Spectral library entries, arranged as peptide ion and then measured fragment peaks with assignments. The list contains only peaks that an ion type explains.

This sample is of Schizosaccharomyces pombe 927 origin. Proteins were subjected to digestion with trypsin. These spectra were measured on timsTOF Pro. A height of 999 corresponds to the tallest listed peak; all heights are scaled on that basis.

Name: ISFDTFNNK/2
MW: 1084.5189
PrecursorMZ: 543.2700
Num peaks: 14
244.131 149 y2-NH3
262.119 72 internal-FN
350.135 168 internal-SFD
375.196 143 y3
478.190 84 internal-DTFN
505.242 69 y4-NH3
522.266 423 y4
623.318 472 y5
720.322 175 y6-H2O
738.342 716 y6
868.381 104 y7-NH3
885.409 460 y7
955.418 150 y8-NH3
972.445 999 y8
Estimated confidence: very high, 99%

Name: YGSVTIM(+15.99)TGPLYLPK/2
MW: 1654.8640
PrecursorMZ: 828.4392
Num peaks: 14
244.164 507 y2
290.114 193 b3-H2O
308.124 354 b3
357.246 273 y3
490.227 370 b5-H2O
508.239 199 b5
520.314 242 y4
730.448 291 y6
787.470 761 y7
888.517 642 y8
971.559 176 y9-CH4SO
1035.555 999 y9
1249.693 418 y11
1417.770 164 y13-H2O
Estimated confidence: very high, 99%

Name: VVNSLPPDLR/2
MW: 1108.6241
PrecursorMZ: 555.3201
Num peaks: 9
288.202 160 y2
400.222 55 b4
500.282 64 y4
580.310 141 y5-NH3
597.335 999 y5
710.422 190 y6
797.459 163 y7
893.478 47 y8-H2O
911.492 415 y8
Estimated confidence: very high, 99%